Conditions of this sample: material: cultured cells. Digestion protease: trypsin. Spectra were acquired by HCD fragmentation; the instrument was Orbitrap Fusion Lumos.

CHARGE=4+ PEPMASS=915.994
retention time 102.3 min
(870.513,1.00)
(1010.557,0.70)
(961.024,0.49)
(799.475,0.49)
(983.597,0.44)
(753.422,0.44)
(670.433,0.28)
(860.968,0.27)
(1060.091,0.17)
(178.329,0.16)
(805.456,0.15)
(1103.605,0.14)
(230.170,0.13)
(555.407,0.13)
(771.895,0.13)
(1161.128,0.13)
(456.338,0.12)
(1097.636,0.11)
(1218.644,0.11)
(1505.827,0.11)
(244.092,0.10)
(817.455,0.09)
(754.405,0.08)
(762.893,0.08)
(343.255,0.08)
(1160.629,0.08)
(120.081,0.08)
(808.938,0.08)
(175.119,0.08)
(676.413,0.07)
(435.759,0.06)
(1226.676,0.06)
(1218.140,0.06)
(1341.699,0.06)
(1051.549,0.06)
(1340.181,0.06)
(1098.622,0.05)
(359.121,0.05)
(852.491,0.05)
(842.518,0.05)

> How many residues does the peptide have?
Residue count: 28.

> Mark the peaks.
175.119 is y1, 676.413 is y5, 805.456 is y6, 1505.827 is y10, 753.422 is y10²⁺, 817.455 is y11²⁺, 860.968 is y12²⁺, 961.024 is y14²⁺, 1010.557 is y15²⁺, 1060.091 is y16²⁺, 1103.605 is y17²⁺, 1160.629 is y18²⁺, 1218.140 is y19²⁺, 343.255 is b1, 456.338 is b2, 555.407 is b3, 670.433 is b4, 799.475 is b5, 870.513 is b6, 983.597 is b7, 1097.636 is b8, 1226.676 is b9, 1341.699 is b10, 808.938 is y11-NH3²⁺, 842.518 is a6, 244.092 is internal NE, 359.121 is internal NED, 120.081 is F immonium, 230.170 is intact tag, 1161.128 is y18²⁺ iso1, 1218.644 is y19²⁺ iso1

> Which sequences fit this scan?
[TMT6plex]-LIVDEAINEDNSVVSLSQPK[TMT6plex]MDELQLFR, probability 0.99

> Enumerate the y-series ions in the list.
y1, y5, y6, y10, y11, y12, y14, y15, y16, y17, y18 and y19.

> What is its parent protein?
Transitional endoplasmic reticulum ATPase (VCP, P55072), residues 26 to 53.

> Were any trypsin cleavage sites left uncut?
1 left uncut: after K20.